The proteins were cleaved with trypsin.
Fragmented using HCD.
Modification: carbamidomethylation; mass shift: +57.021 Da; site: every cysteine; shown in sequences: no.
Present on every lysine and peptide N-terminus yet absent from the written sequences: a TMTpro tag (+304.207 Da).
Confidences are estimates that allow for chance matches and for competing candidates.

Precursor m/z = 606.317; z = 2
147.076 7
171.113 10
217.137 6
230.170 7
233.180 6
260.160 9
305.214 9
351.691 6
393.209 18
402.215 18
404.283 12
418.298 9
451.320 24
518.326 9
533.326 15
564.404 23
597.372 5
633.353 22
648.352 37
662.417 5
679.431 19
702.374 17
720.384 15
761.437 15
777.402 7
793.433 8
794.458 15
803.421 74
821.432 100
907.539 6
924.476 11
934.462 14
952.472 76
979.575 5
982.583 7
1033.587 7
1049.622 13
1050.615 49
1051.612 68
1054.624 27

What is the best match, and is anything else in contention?
1. VNDSTMLGA - 0.99

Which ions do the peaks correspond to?
y2 (147.076), internal-LG (171.113), y3 (260.160), intact tag (305.214), b1 (404.283), b2 (518.326), b3 (633.353), b4-H2O (702.374), b4 (720.384), a5 (793.433), b5-H2O (803.421), b5 (821.432), a6 (924.476), b6-H2O (934.462), b6 (952.472)

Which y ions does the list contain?
y2 and y3.

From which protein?
Proteasome subunit beta type-4 (Psmb4, P99026), residues 90 to 98.

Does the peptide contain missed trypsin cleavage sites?
No missed sites.

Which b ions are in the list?
b1, b2, b3, b4, b5 and b6.